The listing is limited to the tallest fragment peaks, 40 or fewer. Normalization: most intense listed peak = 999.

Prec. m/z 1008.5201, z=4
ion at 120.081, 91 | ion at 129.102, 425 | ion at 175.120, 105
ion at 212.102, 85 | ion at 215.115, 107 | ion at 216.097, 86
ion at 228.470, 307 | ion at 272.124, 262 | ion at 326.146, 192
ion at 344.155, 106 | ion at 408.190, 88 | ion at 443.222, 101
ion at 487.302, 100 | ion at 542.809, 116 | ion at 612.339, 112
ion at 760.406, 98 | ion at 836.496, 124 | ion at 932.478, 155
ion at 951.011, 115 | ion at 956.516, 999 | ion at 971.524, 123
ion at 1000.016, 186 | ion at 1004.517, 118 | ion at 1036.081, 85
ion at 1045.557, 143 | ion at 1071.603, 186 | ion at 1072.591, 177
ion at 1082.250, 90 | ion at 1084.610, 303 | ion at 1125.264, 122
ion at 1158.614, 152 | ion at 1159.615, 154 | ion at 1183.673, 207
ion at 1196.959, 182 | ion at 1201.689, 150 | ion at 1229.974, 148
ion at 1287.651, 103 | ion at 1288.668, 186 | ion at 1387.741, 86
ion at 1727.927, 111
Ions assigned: y1 = 175.120 | y4 = 487.302 | y7 = 760.406 | y9 = 956.516 | y10 = 1084.610 | y10^2+ = 542.809 | y11 = 1183.673 | y19^2+ = 1036.081 | y20^2+ = 1071.603 | y31^3+ = 1158.614 | y32^3+ = 1196.959 | y33^3+ = 1229.974 | b3 = 216.097 | b4 = 344.155 | b5 = 443.222 | b4-H2O = 326.146 | immonium F = 120.081
ID: GGTQVDTEIEEKDEETKAFEALLSNIVKPVASDIQAR
Conf.: highly likely, 90%
Elemental formula: C173H284N46O64; Monoisotopic mass: 4030.0382 Da; Explained intensity: 48%; Backbone bonds with an ion: 12 of 36; Source protein: Fibronectin type-III domain-containing protein 3A (FNDC3A, Q9Y2H6); Position in protein: 244-280; Neutral mass: 4030.051 Da; Stretches of unproven order: G1-T3, T7-K17, F19-I26, P29-V30, A31-D33, I34-A36

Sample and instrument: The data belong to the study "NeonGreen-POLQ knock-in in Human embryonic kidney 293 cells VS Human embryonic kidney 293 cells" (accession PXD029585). Derived from Homo sapiens. Sample conditions: strain: HEK-293T; material: nuclear extract; extract: mNeonGreen-Trap immunoprecipitation. Proteins were cut into peptides with trypsin. Fragment spectra were generated by HCD and measured on Orbitrap Exploris 480.